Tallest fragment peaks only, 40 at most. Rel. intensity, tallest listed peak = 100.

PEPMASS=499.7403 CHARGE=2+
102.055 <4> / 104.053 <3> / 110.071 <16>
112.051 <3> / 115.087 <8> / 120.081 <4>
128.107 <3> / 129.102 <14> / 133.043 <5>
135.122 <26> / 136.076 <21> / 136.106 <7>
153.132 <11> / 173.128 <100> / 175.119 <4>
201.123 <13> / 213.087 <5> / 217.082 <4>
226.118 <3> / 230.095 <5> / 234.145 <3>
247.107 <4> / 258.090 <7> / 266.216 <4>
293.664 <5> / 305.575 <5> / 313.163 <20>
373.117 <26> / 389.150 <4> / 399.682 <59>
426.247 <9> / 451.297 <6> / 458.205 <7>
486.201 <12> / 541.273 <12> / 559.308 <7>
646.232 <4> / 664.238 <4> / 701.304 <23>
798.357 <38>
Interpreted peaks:
m/z 153.132: y1 +K[Label:13C(6)]
m/z 313.163: y2 +C[Carbamidomethyl]
m/z 426.247: y3 +I
m/z 541.273: y4 +D
m/z 701.304: y5 +C[Carbamidomethyl]
m/z 798.357: y6 +P
m/z 399.682: y6(2+)
m/z 201.123: b2 +SL
m/z 458.205: b4 +PC[Carbamidomethyl]
m/z 135.122: y1-18
m/z 136.106: y1-17
m/z 173.128: a2
m/z 230.095: internal PC[Carbamidomethyl]-28
m/z 258.090: internal PC[Carbamidomethyl]
m/z 373.117: internal PC[Carbamidomethyl]D
m/z 389.150: internal C[Carbamidomethyl]DI
m/z 486.201: internal LPC[Carbamidomethyl]D
m/z 646.232: internal PC[Carbamidomethyl]DIC[Carbamidomethyl]
m/z 133.043: C(cam) immonium
Assignment: SLPC[Carbamidomethyl]DIC[Carbamidomethyl]K[Label:13C(6)]
Confidence in the match: secure, 99%
Monoisotopic mass: 997.4668 Da
Mass error: -0.8 ppm
Explained intensity: 75%
Cleavages seen: 6 of 7
Source protein: Prosaposin (Psap, Q61207)
Order not fixed by the main ion series: S1-L2

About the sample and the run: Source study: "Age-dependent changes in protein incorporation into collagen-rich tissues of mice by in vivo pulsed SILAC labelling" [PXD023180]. The biological source of the sample is Mus musculus. Conditions of this sample: treatment: pulsed SILAC heavy lysine diet. enzyme=trypsin. Ions fragmented via HCD.